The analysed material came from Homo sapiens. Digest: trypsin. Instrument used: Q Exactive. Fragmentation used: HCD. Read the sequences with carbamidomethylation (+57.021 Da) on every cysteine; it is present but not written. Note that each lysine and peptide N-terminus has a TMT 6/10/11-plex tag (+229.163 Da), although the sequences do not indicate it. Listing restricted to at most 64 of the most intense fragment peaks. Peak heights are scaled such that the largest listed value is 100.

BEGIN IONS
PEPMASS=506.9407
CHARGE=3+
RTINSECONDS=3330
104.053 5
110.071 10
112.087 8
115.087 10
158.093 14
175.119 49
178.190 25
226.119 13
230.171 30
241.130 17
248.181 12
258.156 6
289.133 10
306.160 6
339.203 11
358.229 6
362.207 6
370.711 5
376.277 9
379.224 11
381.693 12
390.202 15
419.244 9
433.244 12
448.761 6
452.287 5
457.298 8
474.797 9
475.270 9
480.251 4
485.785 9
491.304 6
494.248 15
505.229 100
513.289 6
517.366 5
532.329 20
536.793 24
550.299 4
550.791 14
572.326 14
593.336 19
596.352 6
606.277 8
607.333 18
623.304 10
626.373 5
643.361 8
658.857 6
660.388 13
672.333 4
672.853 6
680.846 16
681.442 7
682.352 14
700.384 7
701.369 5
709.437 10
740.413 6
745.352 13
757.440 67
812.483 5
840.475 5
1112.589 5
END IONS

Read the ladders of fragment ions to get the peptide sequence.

Precursor m/z = 506.9407, charge = 3+, neutral mass = 1517.800 Da.

The y ions, taken from the C-terminus, build up from water plus a proton (19.018):
y1 175.119: +156.101 = R
y2 306.160: +131.041 = M
y3 419.244: +113.084 = L/I
y4 532.329: +113.085 = L/I
y5 660.388: +128.059 = Q
y6 757.440: +97.052 = P
Intact peptide (MH+) less the final y ion: 761.37 = an open gap

Stepping through the b ions from the N-terminus, beginning from a proton (1.007):
b1 390.202: +389.195 = C(+57.02) with the terminal +229.16
b2 505.229: +115.027 = D
b3 606.277: +101.048 = T

Across the two ladders, b 606.277 to the complement of y 757.440: 156.10 = R

Spectrum assigned to CDTRPQLLMR (calc. 1517.801 Da). The mass differences alone cannot distinguish L from I.

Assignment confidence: very high
What each peak is:
104.05  Imm-M
112.09  Imm-R-NH3
158.09  y1-NH3
175.12  y1
226.12  internal-PQ
230.17  whole tag
258.16  y4-NH3++
289.13  y2-NH3
306.16  y2
339.20  internal-PQL
362.21  a1
370.71  y6-NH3++
379.22  y6++
381.69  b4++
390.20  b1
419.24  y3
448.76  y7-NH3++
452.29  internal-PQLL
494.25  b6++
505.23  b2
532.33  y4
550.79  b7++
606.28  b3
607.33  b8++
643.36  y5-NH3
660.39  y5
672.85  b9++
740.41  y6-NH3
745.35  b4-NH3
757.44  y6
1112.59  y9-NH3